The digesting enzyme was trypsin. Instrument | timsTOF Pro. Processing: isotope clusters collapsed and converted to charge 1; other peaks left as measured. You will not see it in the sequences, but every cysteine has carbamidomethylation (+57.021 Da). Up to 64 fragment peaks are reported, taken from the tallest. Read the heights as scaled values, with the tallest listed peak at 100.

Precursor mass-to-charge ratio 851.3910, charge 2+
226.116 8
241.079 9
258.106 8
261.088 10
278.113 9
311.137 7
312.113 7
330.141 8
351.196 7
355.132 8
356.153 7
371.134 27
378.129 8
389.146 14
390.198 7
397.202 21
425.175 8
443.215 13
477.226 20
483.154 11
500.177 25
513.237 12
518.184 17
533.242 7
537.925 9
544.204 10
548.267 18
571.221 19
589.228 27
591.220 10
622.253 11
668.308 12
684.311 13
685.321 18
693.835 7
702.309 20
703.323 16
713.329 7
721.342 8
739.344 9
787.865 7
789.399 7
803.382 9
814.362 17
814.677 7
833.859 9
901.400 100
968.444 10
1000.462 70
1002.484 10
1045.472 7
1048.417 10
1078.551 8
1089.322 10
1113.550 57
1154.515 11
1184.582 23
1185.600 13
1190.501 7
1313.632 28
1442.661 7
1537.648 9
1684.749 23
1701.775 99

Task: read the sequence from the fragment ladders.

A precursor at m/z 851.3910 with charge 2+ means a neutral mass of 1700.767 Da.

y fragments, read from the C-terminus, starting with one water and one proton (19.018):
y ion 390.198: +371.180 = an open gap
y ion 477.226: +87.028 = S
y ion 548.267: +71.041 = A
y ion 685.321: +137.054 = H
y ion 814.362: +129.041 = E
y ion 901.400: +87.038 = S
y ion 1000.462: +99.062 = V
y ion 1113.550: +113.088 = L/I
y ion 1184.582: +71.032 = A
y ion 1313.632: +129.050 = E
End of the y ladder to MH+: 388.14 = an open gap

b series (read from the N-terminus; start 1.007, a proton):
b2 261.088: +260.081 = possibly E + M (order not shown)
b3 389.146: +128.058 = Q
b4 518.184: +129.038 = E
b5 589.228: +71.044 = A
b6 702.309: +113.081 = L/I
b ion 1154.515: +452.206 = an open gap

Reading, N- to C-terminus: [260.081]QEALVSEHAS[371.180] (unresolved stretches are given as masses). L = Leu or Ile.

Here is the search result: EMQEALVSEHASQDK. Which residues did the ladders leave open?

260.081 = EM (calculated 260.083)
371.180 = QDK (calculated 371.180)
Its calculated mass is 1700.768 Da, and the precursor gives 1700.767.

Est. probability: 99%
Fragment matches: {"y3": 390.198, "y4": 477.226, "y5": 548.267, "y6": 685.321, "y7": 814.362, "y8": 901.400, "y9": 1000.462, "y10": 1113.550, "y11": 1184.582, "y12": 1313.632, "y13(2+)": 721.342, "b2": 261.088, "b3": 389.146, "b4": 518.184, "b5": 589.228, "b6": 702.309, "b10": 1154.515, "y6-NH3": 668.308, "b3-H2O": 371.134, "b4-H2O": 500.177, "b5-H2O": 571.221, "b6-H2O": 684.311, "b14-H2O": 1537.648, "int. QE": 258.106, "int. SEHA": 425.175}